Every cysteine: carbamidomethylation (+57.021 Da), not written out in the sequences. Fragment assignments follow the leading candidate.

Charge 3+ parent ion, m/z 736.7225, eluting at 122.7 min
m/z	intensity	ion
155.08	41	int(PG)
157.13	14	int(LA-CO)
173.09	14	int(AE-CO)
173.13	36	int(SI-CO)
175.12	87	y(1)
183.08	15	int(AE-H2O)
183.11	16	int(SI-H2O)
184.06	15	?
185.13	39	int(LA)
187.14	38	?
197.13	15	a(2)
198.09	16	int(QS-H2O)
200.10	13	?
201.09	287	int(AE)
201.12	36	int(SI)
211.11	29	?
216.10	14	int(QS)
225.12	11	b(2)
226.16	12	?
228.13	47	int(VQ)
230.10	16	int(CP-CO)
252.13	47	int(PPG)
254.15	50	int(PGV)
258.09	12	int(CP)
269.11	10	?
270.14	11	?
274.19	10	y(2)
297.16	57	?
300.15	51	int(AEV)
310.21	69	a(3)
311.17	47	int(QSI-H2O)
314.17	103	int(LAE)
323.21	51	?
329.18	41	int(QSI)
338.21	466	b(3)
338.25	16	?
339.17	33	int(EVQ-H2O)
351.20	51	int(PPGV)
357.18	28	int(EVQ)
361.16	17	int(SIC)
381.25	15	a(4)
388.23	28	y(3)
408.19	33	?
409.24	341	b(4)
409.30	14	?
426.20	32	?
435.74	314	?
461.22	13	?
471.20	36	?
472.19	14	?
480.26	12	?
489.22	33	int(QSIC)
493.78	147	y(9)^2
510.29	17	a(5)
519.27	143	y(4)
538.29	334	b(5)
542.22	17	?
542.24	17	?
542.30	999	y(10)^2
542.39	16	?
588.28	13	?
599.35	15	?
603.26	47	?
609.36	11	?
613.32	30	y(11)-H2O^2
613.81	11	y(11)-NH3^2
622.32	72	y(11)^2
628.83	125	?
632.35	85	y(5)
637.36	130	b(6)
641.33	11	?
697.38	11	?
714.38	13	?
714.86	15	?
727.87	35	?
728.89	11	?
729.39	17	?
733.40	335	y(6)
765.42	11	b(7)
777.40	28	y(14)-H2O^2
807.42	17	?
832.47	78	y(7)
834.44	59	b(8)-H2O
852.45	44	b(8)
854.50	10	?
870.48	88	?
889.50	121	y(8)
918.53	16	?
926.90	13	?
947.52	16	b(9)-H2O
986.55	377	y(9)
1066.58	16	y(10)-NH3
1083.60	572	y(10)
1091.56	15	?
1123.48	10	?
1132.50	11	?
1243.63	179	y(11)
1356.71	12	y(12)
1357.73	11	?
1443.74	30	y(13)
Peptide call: [Gln->pyro-Glu]-QLLAEVQSICPPGVTIMNVR 99%
Modified residues: cyclisation to pyroglutamate on the N-terminus | Calculated mass: 2207.1442 Da | Precursor error: +0.6 ppm | Backbone bonds with an ion: 18 of 19 | From protein: UTP--glucose-1-phosphate uridylyltransferase (galF, P0AAB7) | Taxon: Escherichia coli | Measured neutral mass: 2207.146 Da | Order not shown by the fragments: Q1-L2

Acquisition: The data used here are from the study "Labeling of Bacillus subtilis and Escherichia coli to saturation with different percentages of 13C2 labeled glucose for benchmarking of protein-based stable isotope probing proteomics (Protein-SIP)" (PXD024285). The study covers Escherichia coli and Bacillus subtilis subsp. subtilis 6051-HGW. Sample details: strain: K12; material: cells; medium: M9 minimal medium with glucose; treatment: glucose-2-13C labeling; dose: 0% 13C2 glucose (natural abundance). Protease used: trypsin. The measurements used Q Exactive Plus as the mass spectrometer and HCD for fragmentation.